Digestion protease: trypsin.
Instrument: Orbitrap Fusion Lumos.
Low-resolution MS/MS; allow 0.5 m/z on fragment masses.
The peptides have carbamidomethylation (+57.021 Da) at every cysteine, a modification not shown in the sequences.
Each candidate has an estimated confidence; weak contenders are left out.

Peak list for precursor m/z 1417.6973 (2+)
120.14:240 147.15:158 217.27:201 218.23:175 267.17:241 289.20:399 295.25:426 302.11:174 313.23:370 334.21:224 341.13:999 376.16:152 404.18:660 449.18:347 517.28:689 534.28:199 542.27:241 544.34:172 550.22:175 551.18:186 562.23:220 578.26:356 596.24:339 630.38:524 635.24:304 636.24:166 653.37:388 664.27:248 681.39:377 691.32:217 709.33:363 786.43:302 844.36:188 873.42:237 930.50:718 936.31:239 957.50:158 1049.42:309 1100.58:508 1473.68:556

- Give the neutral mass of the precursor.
  In daltons, 2833.380, from (m/z − 1.00728) × 2.

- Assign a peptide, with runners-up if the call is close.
  1. FFGEDLPDQPSQPFEGLGSGVIIDAAK, 0.99

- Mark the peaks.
  147.15 [y1], 267.17 [a2], 289.20 [y3], 295.25 [b2], 334.21 [b3-H2O], 404.18 [y4], 517.28 [y5], 578.26 [b5-H2O], 596.24 [b5], 630.38 [y6], 691.32 [b6-H2O], 709.33 [b6], 786.43 [y8], 873.42 [y9], 930.50 [y10], 957.50 [y19^2+], 1049.42 [b9], 1100.58 [y12], 1473.68 [y15]

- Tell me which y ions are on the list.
  y1, y3, y4, y5, y6, y8, y9, y10, y12, y15 and y19.

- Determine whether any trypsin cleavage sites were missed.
  There are none.